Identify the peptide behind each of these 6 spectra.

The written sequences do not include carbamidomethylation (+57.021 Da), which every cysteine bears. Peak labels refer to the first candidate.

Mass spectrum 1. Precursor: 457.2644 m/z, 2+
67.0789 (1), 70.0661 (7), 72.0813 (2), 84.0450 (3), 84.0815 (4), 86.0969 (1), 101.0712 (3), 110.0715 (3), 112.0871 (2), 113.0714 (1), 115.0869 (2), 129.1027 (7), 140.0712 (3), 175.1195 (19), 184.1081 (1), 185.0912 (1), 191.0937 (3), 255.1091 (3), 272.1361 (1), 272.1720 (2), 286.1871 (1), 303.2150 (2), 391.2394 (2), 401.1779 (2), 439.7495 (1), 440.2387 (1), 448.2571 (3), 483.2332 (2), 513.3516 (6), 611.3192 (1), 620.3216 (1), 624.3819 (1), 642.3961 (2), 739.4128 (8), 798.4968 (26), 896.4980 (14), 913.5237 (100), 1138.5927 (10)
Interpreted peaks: 70.0661 -> imm. P; 84.0450 -> imm. E-H2O; 84.0815 -> imm. K-NH3; 86.0969 -> imm. L/I; 112.0871 -> imm. R-NH3; 175.1195 -> y1+; 255.1091 -> b2-NH3+; 272.1361 -> b2+; 286.1871 -> y2-NH3+; 303.2150 -> y2+; 391.2394 -> y6-NH3++; 401.1779 -> b3+; 448.2571 -> precursor-H2O++; 513.3516 -> y4+; 611.3192 -> b5+; 624.3819 -> y5-H2O+; 642.3961 -> y5+; 739.4128 -> b6+; 798.4968 -> y6+; 913.5237 -> precursor+
Sequence: DREPIKR 0.99
Formula: C38H68N14O12
Precursor error: +0.1 ppm
Explained intensity: 77%
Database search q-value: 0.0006
Source protein: Tetratricopeptide repeat protein (SRIMR7_32180, A0ABY3Z947)

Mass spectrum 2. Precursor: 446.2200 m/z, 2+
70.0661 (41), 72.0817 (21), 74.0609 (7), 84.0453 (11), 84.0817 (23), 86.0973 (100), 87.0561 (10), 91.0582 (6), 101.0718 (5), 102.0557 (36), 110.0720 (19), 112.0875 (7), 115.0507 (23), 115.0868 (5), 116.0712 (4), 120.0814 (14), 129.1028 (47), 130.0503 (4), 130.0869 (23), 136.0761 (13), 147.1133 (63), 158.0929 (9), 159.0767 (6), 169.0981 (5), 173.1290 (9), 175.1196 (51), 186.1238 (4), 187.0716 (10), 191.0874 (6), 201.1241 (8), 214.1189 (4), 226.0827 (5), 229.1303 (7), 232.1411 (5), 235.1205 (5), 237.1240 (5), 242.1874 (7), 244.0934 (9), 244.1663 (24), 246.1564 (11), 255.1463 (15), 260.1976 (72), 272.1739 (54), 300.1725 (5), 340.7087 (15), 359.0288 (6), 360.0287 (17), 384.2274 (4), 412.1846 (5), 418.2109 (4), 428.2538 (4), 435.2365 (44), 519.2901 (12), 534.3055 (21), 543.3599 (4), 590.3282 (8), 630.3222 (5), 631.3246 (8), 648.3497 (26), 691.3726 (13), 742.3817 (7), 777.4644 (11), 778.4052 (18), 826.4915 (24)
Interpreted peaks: 70.0661 -> imm. P; 72.0817 -> imm. V; 84.0453 -> imm. E-H2O; 87.0561 -> a2+; 102.0557 -> imm. E; 112.0875 -> imm. R-NH3; 115.0507 -> b2+; 136.0761 -> imm. Y; 158.0929 -> y1-NH3+; 175.1196 -> y1+; 226.0827 -> b3-H2O+; 244.0934 -> b3+; 255.1463 -> y2-NH3+; 272.1739 -> y2+; 418.2109 -> y3-NH3+; 435.2365 -> y3+; 534.3055 -> y4+; 631.3246 -> y5-NH3+; 648.3497 -> y5+
Sequence: GGENVYPR 0.99
Formula: C38H58N12O13
Precursor error: +0.9 ppm
Explained intensity: 38%
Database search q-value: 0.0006
Source protein: Long-chain-fatty-acid--CoA ligase (fadD, A0ABY3YXM3)

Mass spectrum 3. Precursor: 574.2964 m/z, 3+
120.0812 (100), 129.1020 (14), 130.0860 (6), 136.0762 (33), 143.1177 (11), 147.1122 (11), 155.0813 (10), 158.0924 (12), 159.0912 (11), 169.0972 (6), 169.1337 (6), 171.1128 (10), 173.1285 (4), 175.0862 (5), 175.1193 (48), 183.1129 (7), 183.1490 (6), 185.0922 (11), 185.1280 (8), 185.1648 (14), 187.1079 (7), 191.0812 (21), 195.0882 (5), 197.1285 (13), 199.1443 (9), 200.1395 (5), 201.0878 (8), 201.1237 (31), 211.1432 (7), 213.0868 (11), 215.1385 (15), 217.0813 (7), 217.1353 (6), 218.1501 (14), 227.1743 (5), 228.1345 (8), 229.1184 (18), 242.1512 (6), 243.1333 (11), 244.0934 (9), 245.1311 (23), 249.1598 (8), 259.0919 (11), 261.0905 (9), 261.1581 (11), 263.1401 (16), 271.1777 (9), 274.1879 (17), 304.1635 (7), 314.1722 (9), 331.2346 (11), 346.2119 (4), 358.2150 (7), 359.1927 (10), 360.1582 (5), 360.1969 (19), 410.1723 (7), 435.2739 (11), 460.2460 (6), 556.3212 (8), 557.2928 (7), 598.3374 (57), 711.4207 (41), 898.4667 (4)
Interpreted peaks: 120.0812 -> imm. F; 136.0762 -> imm. Y; 158.0924 -> y1-NH3+; 175.1193 -> y1+; 228.1345 -> internal GAV; 242.1512 -> internal IGA; 261.0905 -> b2+; 271.1777 -> y2-NH3+; 410.1723 -> internal FFD; 435.2739 -> y3+; 598.3374 -> y4+; 711.4207 -> y5+
Sequence: MEFFDIGAVIYFLR 0.90
Formula: C84H121N17O20S
Precursor error: -1.2 ppm
Explained intensity: 39%
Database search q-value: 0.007
Source protein: Methyltransferase type 11 domain-containing protein (SRIMR7_18250, A0ABY3Z2W7)

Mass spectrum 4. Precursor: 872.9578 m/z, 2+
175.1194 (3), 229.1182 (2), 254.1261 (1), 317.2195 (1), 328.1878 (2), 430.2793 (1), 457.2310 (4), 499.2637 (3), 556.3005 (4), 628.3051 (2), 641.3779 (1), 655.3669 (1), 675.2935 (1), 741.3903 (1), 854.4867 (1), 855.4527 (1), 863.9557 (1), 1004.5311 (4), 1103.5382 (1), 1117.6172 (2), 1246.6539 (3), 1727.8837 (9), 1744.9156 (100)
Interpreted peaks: 175.1194 -> y1+; 254.1261 -> b2-NH3+; 499.2637 -> b4+; 628.3051 -> b5+; 641.3779 -> y6+; 741.3903 -> b6+; 863.9557 -> precursor-H2O++; 1004.5311 -> y9+; 1117.6172 -> y10+; 1246.6539 -> y11+; 1744.9156 -> precursor+
Sequence: NRLDEIPHELANPAR 0.90
Formula: C74H121N25O24
Precursor error: -0.3 ppm
Explained intensity: 80%
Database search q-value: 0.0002
Source protein: Peptidase M16 inactive domain protein (SRIMR7_10005, A0ABY3YWU7)

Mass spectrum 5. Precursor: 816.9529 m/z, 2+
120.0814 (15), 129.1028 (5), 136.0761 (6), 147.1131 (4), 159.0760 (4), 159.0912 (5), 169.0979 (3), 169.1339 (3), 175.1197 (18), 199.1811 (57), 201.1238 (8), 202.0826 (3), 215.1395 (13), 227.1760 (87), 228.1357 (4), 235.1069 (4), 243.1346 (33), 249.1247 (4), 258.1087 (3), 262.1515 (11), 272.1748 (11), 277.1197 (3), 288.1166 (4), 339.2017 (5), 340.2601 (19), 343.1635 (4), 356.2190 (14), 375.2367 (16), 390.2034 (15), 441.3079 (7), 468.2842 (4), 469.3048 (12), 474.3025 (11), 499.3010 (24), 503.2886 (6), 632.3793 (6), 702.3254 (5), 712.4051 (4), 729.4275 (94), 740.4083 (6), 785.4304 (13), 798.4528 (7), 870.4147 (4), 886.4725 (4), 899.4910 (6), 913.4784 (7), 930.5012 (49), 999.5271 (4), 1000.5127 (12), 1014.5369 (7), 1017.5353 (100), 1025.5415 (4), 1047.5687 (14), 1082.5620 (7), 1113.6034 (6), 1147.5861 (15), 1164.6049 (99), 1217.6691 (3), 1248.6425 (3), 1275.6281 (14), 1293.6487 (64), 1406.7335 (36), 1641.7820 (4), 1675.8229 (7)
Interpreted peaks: 120.0814 -> imm. F; 159.0760 -> internal GT; 175.1197 -> y1+; 199.1811 -> a2+; 201.1238 -> internal TV; 202.0826 -> internal SN; 215.1395 -> internal LE-CO; 227.1760 -> b2+; 235.1069 -> internal FS; 243.1346 -> internal LE; 249.1247 -> internal EF-CO; 262.1515 -> y2+; 277.1197 -> internal EF; 340.2601 -> b3+; 343.1635 -> internal SPGT; 356.2190 -> internal LLE; 375.2367 -> y3+; 390.2034 -> internal LEF; 441.3079 -> a4+; 468.2842 -> internal PGTVL; 469.3048 -> b4+; 474.3025 -> y4+; 503.2886 -> internal LLEF; 632.3793 -> y6+; 712.4051 -> y7-NH3+; 729.4275 -> y7+; 798.4528 -> y8-H2O+; 886.4725 -> b8-H2O+; 913.4784 -> y9-NH3+; 930.5012 -> y9+; 999.5271 -> y10-H2O+; 1000.5127 -> y10-NH3+; 1017.5353 -> y10+; 1147.5861 -> y11-NH3+; 1164.6049 -> y11+; 1275.6281 -> y12-H2O+; 1293.6487 -> y12+; 1406.7335 -> y13+
Sequence: LLLEFSNSPGTVLSR 0.99
Formula: C73H121N19O23
Precursor error: +1.8 ppm
Explained intensity: 84%
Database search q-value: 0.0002
Source protein: Transcriptional regulatory protein CseB (cseB, A0ABY3Z180)

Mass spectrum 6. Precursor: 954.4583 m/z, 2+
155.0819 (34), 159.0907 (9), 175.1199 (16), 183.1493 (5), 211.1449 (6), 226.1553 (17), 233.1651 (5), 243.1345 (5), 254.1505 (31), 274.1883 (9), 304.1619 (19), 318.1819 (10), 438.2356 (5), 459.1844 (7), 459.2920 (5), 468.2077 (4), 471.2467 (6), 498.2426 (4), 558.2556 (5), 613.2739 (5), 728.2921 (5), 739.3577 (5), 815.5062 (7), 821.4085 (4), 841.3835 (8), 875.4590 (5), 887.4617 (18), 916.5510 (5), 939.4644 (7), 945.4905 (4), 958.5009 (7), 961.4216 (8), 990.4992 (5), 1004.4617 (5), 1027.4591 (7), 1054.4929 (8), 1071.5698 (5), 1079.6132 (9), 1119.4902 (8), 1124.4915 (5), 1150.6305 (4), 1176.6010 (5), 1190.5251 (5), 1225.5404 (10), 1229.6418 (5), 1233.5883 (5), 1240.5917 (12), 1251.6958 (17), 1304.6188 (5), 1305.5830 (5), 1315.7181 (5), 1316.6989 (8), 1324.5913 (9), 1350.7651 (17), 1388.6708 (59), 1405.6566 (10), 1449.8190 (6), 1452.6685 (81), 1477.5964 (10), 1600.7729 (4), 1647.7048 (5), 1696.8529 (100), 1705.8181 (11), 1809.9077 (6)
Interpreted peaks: 175.1199 -> y1+; 254.1505 -> internal PGV; 304.1619 -> y2+; 438.2356 -> b5-H2O+; 939.4644 -> y7+; 990.4992 -> y8-CH4SO+; 1054.4929 -> y8+; 1176.6010 -> y10-CH4SO+; 1240.5917 -> y10+; 1388.6708 -> y12-CH4SO+; 1452.6685 -> y12+; 1705.8181 -> y15+
Sequence: TTPGVPDSVDIM[+15.9949]FLDER 0.90
Formula: C82H130N20O30S
Precursor error: +2.0 ppm
Explained intensity: 34%
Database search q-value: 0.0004
Source protein: D-glycero-alpha-D-manno-heptose 1-phosphate guanylyltransferase (hddC2, A0ABY3ZGF4)

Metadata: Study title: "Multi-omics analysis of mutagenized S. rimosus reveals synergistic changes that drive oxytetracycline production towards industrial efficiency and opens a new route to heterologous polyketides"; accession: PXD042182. organism=Streptomyces rimosus subsp. rimosus. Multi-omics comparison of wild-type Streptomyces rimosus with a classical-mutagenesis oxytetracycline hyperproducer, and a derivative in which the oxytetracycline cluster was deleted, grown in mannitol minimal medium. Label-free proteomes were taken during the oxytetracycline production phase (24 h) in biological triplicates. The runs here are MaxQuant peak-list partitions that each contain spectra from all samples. Digestion of the proteins employed trypsin. The mass spectrometer used for acquisition was Q Exactive HF. The software merged each recognised isotope cluster into one peak at charge 1.